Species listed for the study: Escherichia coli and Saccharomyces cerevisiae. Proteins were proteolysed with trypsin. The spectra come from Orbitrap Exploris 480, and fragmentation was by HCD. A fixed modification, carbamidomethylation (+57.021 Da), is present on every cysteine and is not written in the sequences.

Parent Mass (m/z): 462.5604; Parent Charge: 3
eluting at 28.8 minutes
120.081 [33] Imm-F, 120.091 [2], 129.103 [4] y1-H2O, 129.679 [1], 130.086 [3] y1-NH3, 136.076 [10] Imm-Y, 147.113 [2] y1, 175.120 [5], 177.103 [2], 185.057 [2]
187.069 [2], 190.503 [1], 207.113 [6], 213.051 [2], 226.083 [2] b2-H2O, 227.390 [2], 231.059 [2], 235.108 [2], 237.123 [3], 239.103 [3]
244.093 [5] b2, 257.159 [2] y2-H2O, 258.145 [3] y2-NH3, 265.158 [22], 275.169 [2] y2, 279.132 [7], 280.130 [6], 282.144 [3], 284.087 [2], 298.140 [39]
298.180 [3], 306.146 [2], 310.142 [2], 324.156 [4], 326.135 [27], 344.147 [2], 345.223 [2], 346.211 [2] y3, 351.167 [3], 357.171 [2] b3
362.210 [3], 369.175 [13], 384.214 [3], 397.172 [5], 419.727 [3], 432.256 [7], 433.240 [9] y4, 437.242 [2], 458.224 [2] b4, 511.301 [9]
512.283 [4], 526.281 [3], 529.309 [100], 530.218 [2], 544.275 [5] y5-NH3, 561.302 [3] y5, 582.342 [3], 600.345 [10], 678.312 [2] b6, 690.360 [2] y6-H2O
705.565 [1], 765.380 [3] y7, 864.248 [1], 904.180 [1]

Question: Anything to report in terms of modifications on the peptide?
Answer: Modifications to report: none.

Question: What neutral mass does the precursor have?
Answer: A neutral mass of 1384.659 Da follows from (m/z − 1.00728) × 3.

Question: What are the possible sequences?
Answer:
1. NELTYGFQSAQK [99%]

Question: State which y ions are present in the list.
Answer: y1, y2, y3, y4, y5 and y7.

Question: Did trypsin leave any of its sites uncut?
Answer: No, none.

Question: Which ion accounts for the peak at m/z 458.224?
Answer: The peak at m/z 458.224 is b4: the first 4 residues (NELT), charge 1+.